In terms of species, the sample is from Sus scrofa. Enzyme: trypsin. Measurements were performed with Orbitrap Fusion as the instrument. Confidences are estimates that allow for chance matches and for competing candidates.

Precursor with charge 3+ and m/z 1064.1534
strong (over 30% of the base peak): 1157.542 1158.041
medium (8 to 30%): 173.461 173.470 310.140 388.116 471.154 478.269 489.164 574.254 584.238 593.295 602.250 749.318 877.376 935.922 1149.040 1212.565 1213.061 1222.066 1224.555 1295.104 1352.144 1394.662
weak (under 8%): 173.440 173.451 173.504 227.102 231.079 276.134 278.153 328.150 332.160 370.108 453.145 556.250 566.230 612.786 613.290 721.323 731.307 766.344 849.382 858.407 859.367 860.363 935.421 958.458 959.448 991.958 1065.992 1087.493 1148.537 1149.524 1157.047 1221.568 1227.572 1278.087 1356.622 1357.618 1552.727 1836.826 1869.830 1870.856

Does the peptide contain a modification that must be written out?
Yes, carboxymethylation on C1 and deamidation on N24.

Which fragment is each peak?
227.102	internal-PE
231.079	a2
276.134	internal-FQ
278.153	y2
310.140	internal-PET-H2O
328.150	internal-PET
332.160	internal-PSF
370.108	b3-H2O
388.116	b3
471.154	b4-H2O
478.269	y4
489.164	b4
574.254	a5
584.238	b5-H2O
593.295	y5
602.250	b5
612.786	y10²⁺
613.290	y10²⁺ isotope
721.323	a6
731.307	b6-H2O
749.318	b6
849.382	a7
859.367	b7-H2O
860.363	b7-H2O isotope
877.376	b7
935.421	y17²⁺
935.922	y17²⁺ isotope
958.458	y8
991.958	y18²⁺
1087.493	y9
1148.537	y21-H2O²⁺
1149.040	y21-H2O²⁺ isotope
1157.542	y21²⁺
1158.041	y21²⁺ isotope
1212.565	y22-H2O²⁺
1213.061	y22-NH3²⁺
1221.568	y22²⁺
1222.066	y22²⁺ isotope
1224.555	y10
1295.104	y23²⁺
1394.662	y12
1552.727	y14
1869.830	y17

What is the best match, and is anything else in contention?
C[+58.0055]PETLFQPSFIGMESAGIHETTYN[+0.9840]SIMK [0.99]

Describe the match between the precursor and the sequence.
The expected m/z is 1064.1521, making the error +1.2 ppm.